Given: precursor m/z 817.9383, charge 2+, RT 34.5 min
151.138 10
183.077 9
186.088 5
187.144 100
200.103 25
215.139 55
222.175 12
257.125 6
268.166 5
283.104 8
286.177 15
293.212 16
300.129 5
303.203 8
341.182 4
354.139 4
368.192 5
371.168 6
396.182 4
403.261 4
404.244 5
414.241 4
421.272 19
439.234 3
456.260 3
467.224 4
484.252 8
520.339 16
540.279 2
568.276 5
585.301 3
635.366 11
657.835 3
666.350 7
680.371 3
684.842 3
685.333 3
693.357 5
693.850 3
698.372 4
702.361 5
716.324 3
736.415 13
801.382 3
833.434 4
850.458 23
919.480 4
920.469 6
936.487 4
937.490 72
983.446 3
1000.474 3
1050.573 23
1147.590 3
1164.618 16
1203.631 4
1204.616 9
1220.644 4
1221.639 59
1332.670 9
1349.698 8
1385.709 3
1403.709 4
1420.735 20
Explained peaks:
151.138 → y_1
186.088 → QG internal
187.144 → a_2
200.103 → AQ internal
215.139 → b_2
222.175 → y_2
257.125 → AQG internal
268.166 → b_3-H2O
286.177 → b_3
293.212 → y_3
300.129 → QGN internal
371.168 → AQGN internal
403.261 → y_4-H2O
404.244 → y_4-NH3
421.272 → y_4
520.339 → y_5
568.276 → b_6-NH3
585.301 → b_6
635.366 → y_6
666.350 → y_13-H2O++
680.371 → b_7-H2O
702.361 → y_14-NH3++
736.415 → y_7
833.434 → y_8-NH3
850.458 → y_8
919.480 → y_9-H2O
920.469 → y_9-NH3
937.490 → y_9
1050.573 → y_10
1147.590 → y_11-NH3
1164.618 → y_11
1203.631 → y_12-H2O
1204.616 → y_12-NH3
1221.639 → y_12
1332.670 → y_13-NH3
1349.698 → y_13
1403.709 → y_14-NH3
1420.735 → y_14
Peptide call: TIAQGNLSNTDVQAAK(+4.03)
Conf.: confident, 99%
PTMs: a SILAC label on K16
Chemical formula: C67H111[2H]4N21O26
Theoretical neutral mass: 1633.8573 Da
Mass error: +2.9 ppm
From protein: Cytochrome b-c1 complex subunit 2, mitochondrial (UQCRC2, P22695)
Precursor neutral mass: 1633.862 Da

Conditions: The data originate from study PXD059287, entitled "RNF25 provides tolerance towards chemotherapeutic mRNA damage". This sample is of Homo sapiens origin. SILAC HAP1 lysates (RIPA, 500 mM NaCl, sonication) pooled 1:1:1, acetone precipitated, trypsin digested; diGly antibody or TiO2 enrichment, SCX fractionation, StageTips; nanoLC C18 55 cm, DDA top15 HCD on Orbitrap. Experimental condition: strain: HAP1; material: cells; dose: 5 µM; time: 4 hours; extract: diGly (ubiquitin remnant) peptide enrichment. Proteolysis: trypsin. Instrument used: Q Exactive Plus. Fragmentation used: HCD.